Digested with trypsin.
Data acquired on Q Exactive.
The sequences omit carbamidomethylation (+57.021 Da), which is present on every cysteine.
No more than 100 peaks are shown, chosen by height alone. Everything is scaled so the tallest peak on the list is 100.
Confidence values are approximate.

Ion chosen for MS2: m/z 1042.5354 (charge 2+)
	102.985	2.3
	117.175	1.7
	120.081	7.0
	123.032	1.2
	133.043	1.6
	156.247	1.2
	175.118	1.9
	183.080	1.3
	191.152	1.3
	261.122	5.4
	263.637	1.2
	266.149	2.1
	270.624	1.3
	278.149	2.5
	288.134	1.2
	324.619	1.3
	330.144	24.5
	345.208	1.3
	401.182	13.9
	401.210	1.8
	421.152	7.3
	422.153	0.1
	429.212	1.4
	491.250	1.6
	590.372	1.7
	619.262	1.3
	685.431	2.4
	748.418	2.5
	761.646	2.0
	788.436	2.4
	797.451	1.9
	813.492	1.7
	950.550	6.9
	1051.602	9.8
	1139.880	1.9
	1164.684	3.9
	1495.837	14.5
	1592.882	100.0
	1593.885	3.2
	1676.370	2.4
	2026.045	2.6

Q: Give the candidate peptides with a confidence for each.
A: [Acetyl]-AFCAPPAYLTHQQK[Acetyl]VLR 0.99

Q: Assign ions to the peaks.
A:
120.081 → immonium F
133.043 → immonium C(cam)
175.118 → y1
261.122 → b2
266.149 → APP internal
421.152 → b3
422.153 → b3+i
429.212 → PPAY internal
685.431 → y5
748.418 → y12^2
788.436 → y13-17^2
813.492 → y6
950.550 → y7
1051.602 → y8
1164.684 → y9
1495.837 → y12
1592.882 → y13
1593.885 → y13+i

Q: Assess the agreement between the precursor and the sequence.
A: The m/z calculates to 1042.5409, so the error is -5.3 ppm.

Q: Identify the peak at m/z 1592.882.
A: The peak at m/z 1592.882 is y13: the last 13 residues (PPAYLTHQQKVLR), charge 1+.

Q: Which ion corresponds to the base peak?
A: m/z 1592.882 corresponds to y13, i.e. the last 13 residues (PPAYLTHQQKVLR), charge 1+.

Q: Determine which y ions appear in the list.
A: y1, y5, y6, y7, y8, y9, y12 and y13.